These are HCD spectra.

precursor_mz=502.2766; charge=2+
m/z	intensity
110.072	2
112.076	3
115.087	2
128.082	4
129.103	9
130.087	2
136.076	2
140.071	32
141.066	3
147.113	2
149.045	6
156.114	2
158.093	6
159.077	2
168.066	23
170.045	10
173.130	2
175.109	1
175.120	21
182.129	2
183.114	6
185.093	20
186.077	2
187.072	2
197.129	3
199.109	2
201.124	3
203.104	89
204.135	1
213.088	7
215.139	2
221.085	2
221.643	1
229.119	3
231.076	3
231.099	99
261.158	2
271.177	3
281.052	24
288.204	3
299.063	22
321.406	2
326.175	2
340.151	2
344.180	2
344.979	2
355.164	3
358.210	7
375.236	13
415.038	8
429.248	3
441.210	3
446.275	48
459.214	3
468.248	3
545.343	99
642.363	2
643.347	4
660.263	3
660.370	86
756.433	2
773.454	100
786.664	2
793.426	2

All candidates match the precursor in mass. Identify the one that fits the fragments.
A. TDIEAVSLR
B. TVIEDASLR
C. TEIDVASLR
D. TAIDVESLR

TEIDVASLR, choice C. b and y ions matched: 5 for A, 5 for B, 10 for C and 3 for D.

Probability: 99%
Peaks accounted for:
175.120 y1
288.204 y2
375.236 y3
446.275 y4
545.343 y5
660.370 y6
773.454 y7
231.099 b2
344.180 b3
459.214 b4
158.093 y1-NH3
271.177 y2-NH3
358.210 y3-NH3
429.248 y4-NH3
642.363 y6-H2O
643.347 y6-NH3
756.433 y7-NH3
213.088 b2-H2O
326.175 b3-H2O
203.104 a2
141.066 int(AS-H2O)
159.077 int(AS)
173.130 int(SL-CO)
183.114 int(SL-H2O)
201.124 int(SL)
229.119 int(ID)